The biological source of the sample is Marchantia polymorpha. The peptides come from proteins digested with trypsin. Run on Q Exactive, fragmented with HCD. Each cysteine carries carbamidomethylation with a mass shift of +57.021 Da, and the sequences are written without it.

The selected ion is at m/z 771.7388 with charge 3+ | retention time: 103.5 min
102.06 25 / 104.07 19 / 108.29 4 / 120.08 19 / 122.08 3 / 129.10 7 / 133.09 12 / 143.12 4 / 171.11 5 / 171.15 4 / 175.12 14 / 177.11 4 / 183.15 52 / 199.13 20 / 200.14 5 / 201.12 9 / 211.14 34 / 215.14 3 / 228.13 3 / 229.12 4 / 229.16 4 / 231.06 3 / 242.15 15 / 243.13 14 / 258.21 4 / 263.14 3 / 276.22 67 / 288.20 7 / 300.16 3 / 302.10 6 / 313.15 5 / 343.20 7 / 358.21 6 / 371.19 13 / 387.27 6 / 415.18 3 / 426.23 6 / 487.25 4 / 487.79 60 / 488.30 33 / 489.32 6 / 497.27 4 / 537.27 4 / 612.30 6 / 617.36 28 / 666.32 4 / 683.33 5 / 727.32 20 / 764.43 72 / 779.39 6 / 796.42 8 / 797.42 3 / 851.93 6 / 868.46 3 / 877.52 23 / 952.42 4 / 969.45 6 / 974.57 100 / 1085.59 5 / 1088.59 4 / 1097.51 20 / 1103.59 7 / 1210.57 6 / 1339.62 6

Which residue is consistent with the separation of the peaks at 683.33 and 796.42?
The observed gap, 113.09, agrees with the residue mass of leucine or isoleucine (L/I), 113.08.

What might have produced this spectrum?
AGLEPTNLADDLEPLFETVIR
Estimated probability: 0.99

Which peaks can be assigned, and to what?
y8 (974.57), y6 (764.43), y8(2+) (487.79), internal PL-CO (183.15), internal PL (211.14), y5 (617.36), imm(E) (102.06), y7 (877.52), b11 (1097.51), imm(F) (120.08), b3 (242.15), y1 (175.12), internal LE (243.13), b4 (371.19), internal TV (201.12), b8 (796.42), a4 (343.20), y2 (288.20), b8-NH3 (779.39), internal PLF (358.21), y3 (387.27), internal PTNL (426.23), internal PTNLAD (612.30), internal ADD (302.10), internal GL (171.11), b7 (683.33), y9-H2O (1085.59), internal PTN (313.15), internal NL-CO (200.14), internal PTNLA (497.27), internal EPLF (487.25), internal GL-CO (143.12), b7-NH3 (666.32), internal DL (229.12), internal DD (231.06), internal LADD (415.18), internal LE-CO (215.14), internal NL (228.13), internal GLE (300.16)

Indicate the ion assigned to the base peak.
You are looking at y8 at m/z 974.57, which corresponds to the last 8 residues (PLFETVIR), charge 1+.

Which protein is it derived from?
Tr-type G domain-containing protein (AXG93_3661s1100, A0A176VMC3), residues 264 to 284.